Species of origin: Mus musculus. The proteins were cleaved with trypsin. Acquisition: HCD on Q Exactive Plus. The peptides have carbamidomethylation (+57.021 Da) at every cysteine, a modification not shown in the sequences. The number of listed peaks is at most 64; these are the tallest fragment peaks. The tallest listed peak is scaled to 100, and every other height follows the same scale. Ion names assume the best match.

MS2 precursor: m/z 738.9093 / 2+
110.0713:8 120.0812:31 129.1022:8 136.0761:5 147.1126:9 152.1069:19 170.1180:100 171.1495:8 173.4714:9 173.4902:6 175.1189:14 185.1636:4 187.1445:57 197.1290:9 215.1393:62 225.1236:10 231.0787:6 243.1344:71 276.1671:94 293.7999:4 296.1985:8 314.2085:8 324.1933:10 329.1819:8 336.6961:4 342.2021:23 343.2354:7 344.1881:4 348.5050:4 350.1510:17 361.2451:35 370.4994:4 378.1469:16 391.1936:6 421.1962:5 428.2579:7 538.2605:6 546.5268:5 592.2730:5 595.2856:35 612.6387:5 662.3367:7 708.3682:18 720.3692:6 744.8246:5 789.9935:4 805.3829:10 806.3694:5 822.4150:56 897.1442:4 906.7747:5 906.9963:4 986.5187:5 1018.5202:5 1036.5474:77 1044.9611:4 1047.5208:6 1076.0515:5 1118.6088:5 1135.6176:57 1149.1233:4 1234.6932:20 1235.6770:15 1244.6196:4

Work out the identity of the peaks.
175.1189 [y1+]; 276.1671 [y2+]; 391.1936 [y3+]; 538.2605 [y4+]; 595.2856 [y5+]; 708.3682 [y6+]; 822.4150 [y7+]; 1036.5474 [y8+]; 1135.6176 [y9+]; 1234.6932 [y10+]; 243.1344 [b2+]; 342.2021 [b3+]; 805.3829 [y7-NH3+]; 1018.5202 [y8-H2O+]; 225.1236 [b2-H2O+]; 324.1933 [b3-H2O+]; 215.1393 [a2+]; 314.2085 [a3+]; 329.1819 [int. K(hib)N]; 120.0812 [immonium F]

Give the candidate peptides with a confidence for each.
  ELVVK(hib)NLGFDTR (prob. 0.90)

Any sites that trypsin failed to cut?
No missed cleavages.

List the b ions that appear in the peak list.
b2 and b3.

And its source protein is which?
ATP-dependent 6-phosphofructokinase, platelet type (Pfkp, Q9WUA3), residues 289 to 300.